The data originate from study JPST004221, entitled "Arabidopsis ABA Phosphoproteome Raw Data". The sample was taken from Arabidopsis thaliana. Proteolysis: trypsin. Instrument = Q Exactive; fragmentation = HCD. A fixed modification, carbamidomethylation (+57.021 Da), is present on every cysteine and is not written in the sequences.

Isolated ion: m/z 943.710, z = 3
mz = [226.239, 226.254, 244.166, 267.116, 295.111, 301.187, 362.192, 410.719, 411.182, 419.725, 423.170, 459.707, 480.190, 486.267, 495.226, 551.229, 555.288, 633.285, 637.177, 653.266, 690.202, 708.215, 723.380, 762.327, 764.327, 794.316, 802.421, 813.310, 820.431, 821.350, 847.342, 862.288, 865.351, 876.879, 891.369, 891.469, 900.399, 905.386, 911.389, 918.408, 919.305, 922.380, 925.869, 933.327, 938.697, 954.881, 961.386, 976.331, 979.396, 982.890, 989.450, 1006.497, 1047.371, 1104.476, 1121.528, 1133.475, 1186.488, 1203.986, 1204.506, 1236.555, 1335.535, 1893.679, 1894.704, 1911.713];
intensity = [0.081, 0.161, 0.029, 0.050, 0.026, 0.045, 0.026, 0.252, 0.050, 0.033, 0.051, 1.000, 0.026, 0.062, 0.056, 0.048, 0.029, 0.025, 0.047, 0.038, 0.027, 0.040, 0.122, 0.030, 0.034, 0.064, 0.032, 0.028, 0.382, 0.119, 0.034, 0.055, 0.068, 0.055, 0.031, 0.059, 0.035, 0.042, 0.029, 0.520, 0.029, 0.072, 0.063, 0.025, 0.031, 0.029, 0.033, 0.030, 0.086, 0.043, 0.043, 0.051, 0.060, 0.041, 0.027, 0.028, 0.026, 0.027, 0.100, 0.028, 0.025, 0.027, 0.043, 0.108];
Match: MYQGAGGEAGGPGASGM(ox)DDDAPPAS(ph)GGAGPK (prob. 99%)
Modifications: oxidation on M17 and phosphorylation on S25; Formula: C111H170N33O48PS2; Monoisotopic mass: 2828.1055 Da; Intensity explained: 83%; Cleavages seen: 18 of 30; Precursor neutral mass: 2828.108 Da; Residues whose order the peaks leave open: M1-Y2, G6-E8, P12-G13, S15-D19, P23-A24, G26-A28, P30-K31
Fragment assignments: y2 (244.166), y3 (301.187), y6 (486.267), y7 (653.266), y9 (821.350), y9^2 (411.182), y10 (918.408), y10^2 (459.707), y11 (989.450), y11^2 (495.226), y12 (1104.476), y17^2 (813.310), y20^2 (925.869), y22^2 (982.890), y28^2 (1203.986), b2 (295.111), b3 (423.170), b4 (480.190), b5 (551.229), b8 (794.316), b9 (865.351), b10 (922.380), b11 (979.396), b13 (1133.475), b14 (1204.506), b21 (1911.713), y7-98 (555.288), y9-98 (723.380), y9-98^2 (362.192), y10-98 (820.431), y10-18 (900.399), y10-98^2 (410.719), y11-98 (891.469), y12-98 (1006.497), y13-98 (1121.528), y14-98 (1236.555), y17-98^2 (764.327), y20-98^2 (876.879), y21-98^2 (905.386), b9-18 (847.342), b11-18 (961.386), b14-18 (1186.488), b21-17 (1894.704), a2 (267.116)